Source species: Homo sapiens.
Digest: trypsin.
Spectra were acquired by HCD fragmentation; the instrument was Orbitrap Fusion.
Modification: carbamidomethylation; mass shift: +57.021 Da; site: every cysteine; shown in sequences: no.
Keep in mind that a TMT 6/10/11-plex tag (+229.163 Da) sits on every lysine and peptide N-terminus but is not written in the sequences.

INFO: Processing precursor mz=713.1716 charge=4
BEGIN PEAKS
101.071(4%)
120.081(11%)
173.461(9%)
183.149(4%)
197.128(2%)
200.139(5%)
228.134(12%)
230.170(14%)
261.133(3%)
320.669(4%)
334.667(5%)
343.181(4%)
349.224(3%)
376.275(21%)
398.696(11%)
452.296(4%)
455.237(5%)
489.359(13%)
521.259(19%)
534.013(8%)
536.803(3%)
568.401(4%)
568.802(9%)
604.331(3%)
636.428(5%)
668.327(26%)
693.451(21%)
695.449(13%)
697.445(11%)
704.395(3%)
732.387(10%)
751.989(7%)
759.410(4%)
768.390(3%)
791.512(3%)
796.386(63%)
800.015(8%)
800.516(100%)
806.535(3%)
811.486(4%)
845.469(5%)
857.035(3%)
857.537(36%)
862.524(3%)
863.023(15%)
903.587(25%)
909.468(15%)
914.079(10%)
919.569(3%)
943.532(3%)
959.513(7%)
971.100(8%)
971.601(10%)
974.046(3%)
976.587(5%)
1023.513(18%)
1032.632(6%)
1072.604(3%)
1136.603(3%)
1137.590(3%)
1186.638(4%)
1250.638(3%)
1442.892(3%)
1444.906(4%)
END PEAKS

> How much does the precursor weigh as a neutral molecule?
2848.657 Da = 4 × (m/z − 1.00728).

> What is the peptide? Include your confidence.
M[Oxidation]SGFQINLNPLKEPLGFIK, almost certain, 99%

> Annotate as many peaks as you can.
800.516,y10(2+)
796.386,b5
857.537,y11(2+)
668.327,b4
903.587,y6
376.275,y1
693.451,y4
521.259,b3
1023.513,b7
909.468,b6
230.170,tag ion
695.449,y8(2+)
489.359,y2
228.134,internal IN
697.445,internal PLKE
120.081,immonium F
732.387,b5-CH4SO
971.601,y13(2+) isotope
914.079,y12(2+)
534.013,y10(3+)
971.100,y13(2+)
959.513,b7-CH4SO
751.989,y9(2+)
1032.632,y7
636.428,y3
200.139,internal IN-CO
845.469,b6-CH4SO
568.401,internal PLK
452.296,y6(2+)
1186.638,b9-CH4SO
101.071,immonium Q
1136.603,b8
974.046,b13(2+)
806.535,y5
768.390,a5
604.331,b4-CH4SO
1250.638,b9
791.512,y10-H2O(2+)
1072.604,b8-CH4SO

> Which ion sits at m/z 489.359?
The peak at m/z 489.359 is y2: the last 2 residues (IK), charge 1+.

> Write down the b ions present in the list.
b3, b4, b5, b6, b7, b8, b9 and b13.